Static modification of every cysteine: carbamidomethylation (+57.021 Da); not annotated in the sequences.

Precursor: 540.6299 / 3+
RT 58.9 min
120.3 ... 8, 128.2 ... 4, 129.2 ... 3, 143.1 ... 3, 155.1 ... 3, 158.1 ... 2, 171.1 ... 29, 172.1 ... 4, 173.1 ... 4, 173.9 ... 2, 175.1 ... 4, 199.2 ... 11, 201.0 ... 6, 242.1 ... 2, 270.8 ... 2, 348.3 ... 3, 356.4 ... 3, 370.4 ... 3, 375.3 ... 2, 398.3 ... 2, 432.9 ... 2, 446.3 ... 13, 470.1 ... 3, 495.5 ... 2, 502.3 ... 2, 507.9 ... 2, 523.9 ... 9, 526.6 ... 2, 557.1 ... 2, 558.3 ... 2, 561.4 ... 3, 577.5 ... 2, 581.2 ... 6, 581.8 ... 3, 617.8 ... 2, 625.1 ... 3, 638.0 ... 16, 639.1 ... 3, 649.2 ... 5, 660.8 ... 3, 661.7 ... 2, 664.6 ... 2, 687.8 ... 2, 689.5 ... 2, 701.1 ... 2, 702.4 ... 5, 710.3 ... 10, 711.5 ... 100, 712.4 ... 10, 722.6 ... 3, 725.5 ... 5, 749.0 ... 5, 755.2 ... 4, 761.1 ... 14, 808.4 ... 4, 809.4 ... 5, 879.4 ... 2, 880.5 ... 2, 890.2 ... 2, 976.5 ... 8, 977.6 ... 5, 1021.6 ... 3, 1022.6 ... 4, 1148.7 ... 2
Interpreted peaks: 175.1 is y1+ +R | 375.3 is y3+ +TV | 446.3 is y4+ +A | 561.4 is y5+ +D | 523.9 is y9++ | 638.0 is y11++ +LD | 711.5 is y12++ +F | 761.1 is y13++ +V | 199.2 is b2+ +VV | 158.1 is y1-NH3+ | 171.1 is a2+
Best match: VVFLDRESLDATVR [secure]
Modifications: none | Calculated monoisotopic mass: 1618.8679 Da | Matched intensity: 52% | Backbone bonds with an ion: 8 of 13 | Measured neutral mass: 1618.868 Da | Order not fixed by the main ion series: L4-D5, R6-L9, T12-V13

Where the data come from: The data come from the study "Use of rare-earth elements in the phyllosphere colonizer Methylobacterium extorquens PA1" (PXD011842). Sample organism: Methylorubrum extorquens PA1. Conditions of this sample: strain: PA1; material: bacterial cells. Protease used: trypsin. Instrument and fragmentation method: Orbitrap Fusion, HCD. Low-resolution MS/MS; allow 0.5 m/z on fragment masses.